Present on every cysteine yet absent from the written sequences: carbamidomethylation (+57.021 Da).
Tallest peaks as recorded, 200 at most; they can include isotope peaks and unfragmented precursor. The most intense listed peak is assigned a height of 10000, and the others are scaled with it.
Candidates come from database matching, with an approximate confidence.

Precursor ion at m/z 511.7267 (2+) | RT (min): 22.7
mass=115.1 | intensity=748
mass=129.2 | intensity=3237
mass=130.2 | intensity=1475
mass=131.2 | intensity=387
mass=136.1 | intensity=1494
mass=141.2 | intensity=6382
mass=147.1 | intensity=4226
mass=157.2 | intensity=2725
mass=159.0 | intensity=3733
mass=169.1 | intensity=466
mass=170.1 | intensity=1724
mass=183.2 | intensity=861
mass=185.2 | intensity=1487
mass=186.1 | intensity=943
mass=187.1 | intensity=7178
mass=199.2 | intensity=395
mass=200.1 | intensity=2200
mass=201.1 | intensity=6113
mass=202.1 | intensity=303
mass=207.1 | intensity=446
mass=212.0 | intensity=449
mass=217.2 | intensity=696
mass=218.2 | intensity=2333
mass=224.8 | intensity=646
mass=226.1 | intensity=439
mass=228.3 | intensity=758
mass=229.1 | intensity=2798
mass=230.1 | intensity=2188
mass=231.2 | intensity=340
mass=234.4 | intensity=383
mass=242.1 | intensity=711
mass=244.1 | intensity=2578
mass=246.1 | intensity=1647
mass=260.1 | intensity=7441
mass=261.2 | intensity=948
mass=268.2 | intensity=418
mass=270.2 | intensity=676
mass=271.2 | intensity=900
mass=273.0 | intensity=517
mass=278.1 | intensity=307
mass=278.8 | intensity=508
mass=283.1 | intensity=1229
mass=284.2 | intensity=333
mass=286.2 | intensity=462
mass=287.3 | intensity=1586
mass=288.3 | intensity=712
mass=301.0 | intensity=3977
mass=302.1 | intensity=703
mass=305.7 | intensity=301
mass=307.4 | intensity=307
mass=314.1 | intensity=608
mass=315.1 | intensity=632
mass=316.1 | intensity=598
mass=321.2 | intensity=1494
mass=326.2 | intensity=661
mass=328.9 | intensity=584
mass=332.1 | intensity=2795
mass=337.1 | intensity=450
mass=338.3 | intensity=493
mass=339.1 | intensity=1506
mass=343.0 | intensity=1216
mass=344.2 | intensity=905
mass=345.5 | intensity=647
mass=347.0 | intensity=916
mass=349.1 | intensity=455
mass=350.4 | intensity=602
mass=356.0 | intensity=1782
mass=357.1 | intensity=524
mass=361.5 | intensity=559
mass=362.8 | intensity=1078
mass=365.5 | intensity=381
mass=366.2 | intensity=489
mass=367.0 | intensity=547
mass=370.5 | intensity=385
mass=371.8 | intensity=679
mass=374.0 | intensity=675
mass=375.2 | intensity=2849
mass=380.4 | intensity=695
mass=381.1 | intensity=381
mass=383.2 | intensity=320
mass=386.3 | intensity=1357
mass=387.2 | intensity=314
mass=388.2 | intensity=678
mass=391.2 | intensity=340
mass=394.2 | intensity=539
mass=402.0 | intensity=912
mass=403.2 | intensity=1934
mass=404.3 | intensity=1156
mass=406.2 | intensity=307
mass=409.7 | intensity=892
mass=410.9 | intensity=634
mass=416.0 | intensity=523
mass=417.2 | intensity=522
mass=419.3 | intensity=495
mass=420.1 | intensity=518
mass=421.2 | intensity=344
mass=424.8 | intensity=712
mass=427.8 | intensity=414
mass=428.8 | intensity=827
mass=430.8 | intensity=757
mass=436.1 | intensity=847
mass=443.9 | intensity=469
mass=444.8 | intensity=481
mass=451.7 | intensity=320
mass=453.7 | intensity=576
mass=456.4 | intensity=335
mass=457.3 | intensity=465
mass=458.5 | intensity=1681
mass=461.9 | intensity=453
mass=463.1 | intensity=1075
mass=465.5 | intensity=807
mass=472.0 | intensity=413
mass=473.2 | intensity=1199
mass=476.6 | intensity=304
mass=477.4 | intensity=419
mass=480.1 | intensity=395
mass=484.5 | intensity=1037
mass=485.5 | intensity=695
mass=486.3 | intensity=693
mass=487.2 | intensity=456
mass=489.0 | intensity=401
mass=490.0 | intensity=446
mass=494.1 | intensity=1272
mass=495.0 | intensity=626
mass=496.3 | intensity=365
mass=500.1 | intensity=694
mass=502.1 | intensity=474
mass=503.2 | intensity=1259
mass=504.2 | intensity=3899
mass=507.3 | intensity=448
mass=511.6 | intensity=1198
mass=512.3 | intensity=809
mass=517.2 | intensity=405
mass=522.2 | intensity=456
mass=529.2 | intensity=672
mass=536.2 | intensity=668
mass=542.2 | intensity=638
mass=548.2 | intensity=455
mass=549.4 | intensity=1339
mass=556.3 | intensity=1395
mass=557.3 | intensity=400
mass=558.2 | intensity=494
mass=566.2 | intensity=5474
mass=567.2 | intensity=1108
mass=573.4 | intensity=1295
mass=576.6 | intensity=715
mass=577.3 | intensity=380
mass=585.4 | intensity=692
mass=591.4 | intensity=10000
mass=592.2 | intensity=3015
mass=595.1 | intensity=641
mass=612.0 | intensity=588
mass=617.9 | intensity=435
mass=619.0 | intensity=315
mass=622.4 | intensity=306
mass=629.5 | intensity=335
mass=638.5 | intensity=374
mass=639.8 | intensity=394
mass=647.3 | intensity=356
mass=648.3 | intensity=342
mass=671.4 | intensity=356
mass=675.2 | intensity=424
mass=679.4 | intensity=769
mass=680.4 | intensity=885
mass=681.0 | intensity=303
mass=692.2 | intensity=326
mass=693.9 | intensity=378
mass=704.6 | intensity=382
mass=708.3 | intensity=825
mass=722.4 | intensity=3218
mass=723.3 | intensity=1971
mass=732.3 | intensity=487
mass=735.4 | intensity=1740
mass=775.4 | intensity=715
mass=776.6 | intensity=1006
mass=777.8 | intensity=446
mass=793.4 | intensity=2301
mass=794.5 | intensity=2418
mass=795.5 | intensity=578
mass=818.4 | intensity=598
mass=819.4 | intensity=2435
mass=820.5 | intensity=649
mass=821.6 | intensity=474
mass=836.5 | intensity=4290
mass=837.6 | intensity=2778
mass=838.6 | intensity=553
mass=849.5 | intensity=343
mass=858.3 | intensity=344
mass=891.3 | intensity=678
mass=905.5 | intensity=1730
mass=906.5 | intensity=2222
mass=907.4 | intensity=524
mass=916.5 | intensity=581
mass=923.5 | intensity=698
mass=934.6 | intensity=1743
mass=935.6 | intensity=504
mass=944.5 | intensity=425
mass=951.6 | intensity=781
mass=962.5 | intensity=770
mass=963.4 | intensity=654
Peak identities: 147.1 y1, 260.1 y2, 375.2 y3, 504.2 y4, 591.4 y5, 722.4 y6, 836.5 y7, 187.1 b2, 301.0 b3, 129.2 y1-H2O, 283.1 b3-H2O, 159.0 a2, 592.2 y5 iso1, 723.3 y6 iso1, 837.6 y7 iso1
Proposed sequence: ADNMSEDLK [very high]
Mass error: +0.2 ppm; Matched intensity: 28%; Protein match: NAD-dependent malic enzyme (dme, A0A1S1P810); Location: 2-10; Order not fixed by the main ion series: A1-D2

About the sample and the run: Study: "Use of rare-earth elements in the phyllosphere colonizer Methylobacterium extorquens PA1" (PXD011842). In terms of species, the sample is from Methylorubrum extorquens PA1. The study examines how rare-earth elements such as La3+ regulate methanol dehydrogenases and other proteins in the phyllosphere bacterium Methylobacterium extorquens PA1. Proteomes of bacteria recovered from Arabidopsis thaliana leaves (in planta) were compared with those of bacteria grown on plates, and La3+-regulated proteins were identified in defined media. Recorded for this sample: strain: PA1; material: bacterial cells. Proteins were proteolysed with trypsin. Which instrument and fragmentation? Orbitrap Fusion and HCD. Fragment masses are of low resolution, good to about 0.5 m/z.